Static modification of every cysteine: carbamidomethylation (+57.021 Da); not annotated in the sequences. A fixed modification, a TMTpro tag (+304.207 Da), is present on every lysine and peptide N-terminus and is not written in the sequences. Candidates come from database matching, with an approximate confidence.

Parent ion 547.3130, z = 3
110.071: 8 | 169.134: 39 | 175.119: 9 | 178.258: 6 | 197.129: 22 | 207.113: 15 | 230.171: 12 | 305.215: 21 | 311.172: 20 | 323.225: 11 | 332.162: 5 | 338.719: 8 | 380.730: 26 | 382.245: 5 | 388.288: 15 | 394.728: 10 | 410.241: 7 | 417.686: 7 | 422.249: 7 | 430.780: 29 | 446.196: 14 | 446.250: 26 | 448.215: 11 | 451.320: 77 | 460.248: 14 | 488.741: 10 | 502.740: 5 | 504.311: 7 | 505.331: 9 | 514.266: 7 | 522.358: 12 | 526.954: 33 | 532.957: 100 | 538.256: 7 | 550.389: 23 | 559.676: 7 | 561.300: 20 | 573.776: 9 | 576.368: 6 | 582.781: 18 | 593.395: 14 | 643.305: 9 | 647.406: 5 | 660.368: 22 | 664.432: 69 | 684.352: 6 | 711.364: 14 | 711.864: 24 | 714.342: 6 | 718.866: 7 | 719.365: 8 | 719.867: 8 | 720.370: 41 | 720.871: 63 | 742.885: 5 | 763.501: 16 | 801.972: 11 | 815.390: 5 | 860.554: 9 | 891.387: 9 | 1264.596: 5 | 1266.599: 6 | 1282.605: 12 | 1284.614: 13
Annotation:
m/z 451.32: y1 +K
m/z 522.36: y2 +A
m/z 593.40: y3 +A
m/z 664.43: y4 +A
m/z 505.33: y2-NH3
m/z 576.37: y3-NH3
m/z 647.41: y4-NH3
m/z 305.22: whole tag
First choice: EEEGNLAAAK - highly likely
Chemical formula: C58[13C]14H120N14[15N]4O24; Calculated mass: 1638.9074 Da; Precursor mass error: +6.0 ppm; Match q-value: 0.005; Protein match: Cingulin (Cgn, P59242); Residues: 774-783; Protein's organism: Mus musculus

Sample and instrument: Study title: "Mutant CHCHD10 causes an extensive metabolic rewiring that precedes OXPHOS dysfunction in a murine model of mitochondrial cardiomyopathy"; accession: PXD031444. The biological source of the sample is Mus musculus. Sample conditions: material: heart. The protease here was trypsin. The instrument was Orbitrap Fusion Lumos, and the fragmentation method was HCD.